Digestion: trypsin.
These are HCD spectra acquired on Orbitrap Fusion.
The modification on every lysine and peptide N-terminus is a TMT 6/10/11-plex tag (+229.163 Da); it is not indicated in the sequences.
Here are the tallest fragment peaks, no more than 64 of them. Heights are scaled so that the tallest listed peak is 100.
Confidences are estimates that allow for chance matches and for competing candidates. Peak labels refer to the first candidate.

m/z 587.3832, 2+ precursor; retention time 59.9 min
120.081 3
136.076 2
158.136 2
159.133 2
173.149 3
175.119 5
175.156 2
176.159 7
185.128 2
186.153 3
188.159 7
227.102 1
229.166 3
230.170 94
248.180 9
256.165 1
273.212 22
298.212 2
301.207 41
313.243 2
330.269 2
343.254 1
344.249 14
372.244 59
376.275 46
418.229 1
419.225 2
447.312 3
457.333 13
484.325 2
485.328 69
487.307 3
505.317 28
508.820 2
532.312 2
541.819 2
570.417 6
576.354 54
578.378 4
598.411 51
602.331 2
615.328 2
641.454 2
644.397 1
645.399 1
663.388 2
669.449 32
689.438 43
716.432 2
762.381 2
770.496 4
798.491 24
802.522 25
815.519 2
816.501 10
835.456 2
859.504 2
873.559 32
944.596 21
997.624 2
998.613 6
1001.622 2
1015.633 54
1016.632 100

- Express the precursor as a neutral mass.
  The value is 1172.752 Da, the product of (m/z − 1.00728) and 2.

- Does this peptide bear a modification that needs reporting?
  Negative.

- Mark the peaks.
  int AL 185.13 | cleaved tag 230.17 | a(1) 273.21 | int ALL 298.21 | b(1) 301.21 | a(2) 344.25 | b(2) 372.24 | y(1) 376.28 | a(3) 457.33 | b(3) 485.33 | y(2)-18 487.31 | y(2) 505.32 | a(4) 570.42 | y(3) 576.35 | precursor-18(2+) 578.38 | b(4) 598.41 | a(5) 641.45 | b(5) 669.45 | y(4) 689.44 | a(6) 770.50 | b(6) 798.49 | y(5) 802.52 | y(6) 873.56

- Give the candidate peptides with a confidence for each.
  AALLAEK, confident

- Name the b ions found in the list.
  b1, b2, b3, b4, b5 and b6.

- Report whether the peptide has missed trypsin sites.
  Missed sites: 0.